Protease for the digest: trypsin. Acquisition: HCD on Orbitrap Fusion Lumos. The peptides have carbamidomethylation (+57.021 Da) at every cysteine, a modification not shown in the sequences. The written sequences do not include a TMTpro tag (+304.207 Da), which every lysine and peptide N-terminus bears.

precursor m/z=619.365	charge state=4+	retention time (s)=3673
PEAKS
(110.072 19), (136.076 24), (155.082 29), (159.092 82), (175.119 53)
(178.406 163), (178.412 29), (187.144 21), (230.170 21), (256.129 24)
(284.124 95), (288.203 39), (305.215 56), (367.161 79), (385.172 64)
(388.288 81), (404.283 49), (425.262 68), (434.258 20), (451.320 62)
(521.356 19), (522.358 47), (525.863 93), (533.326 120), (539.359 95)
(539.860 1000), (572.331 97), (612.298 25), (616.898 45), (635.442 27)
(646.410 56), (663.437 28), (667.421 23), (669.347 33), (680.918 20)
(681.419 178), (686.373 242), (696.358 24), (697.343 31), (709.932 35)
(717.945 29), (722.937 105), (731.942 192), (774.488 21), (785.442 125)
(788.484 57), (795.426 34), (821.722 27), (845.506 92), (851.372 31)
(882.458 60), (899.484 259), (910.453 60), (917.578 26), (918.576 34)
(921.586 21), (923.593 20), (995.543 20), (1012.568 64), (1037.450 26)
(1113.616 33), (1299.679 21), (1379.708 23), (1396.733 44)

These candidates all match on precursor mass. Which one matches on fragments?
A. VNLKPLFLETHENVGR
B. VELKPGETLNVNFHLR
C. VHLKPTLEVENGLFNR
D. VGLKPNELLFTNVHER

Answer: B

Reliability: 0.99
Fragment ions:
110.072,immonium H
155.082,int(PG)
175.119,y(1)
284.124,int(PGE)
288.203,y(2)
305.215,whole tag
385.172,int(PGET)
404.283,b(1)
425.262,y(3)
533.326,b(2)
539.860,b(4)++
572.331,y(4)
612.298,int(PGETLN)
616.898,b(6)++
646.410,b(3)
669.347,y(5)-NH3
681.419,b(7)++
686.373,y(5)
722.937,b(8)-H2O++
731.942,b(8)++
785.442,y(6)
788.484,b(9)++
845.506,b(10)++
882.458,y(7)-NH3
899.484,y(7)
995.543,y(8)-NH3
1012.568,y(8)
1113.616,y(9)
1299.679,y(11)
1379.708,y(12)-NH3
1396.733,y(12)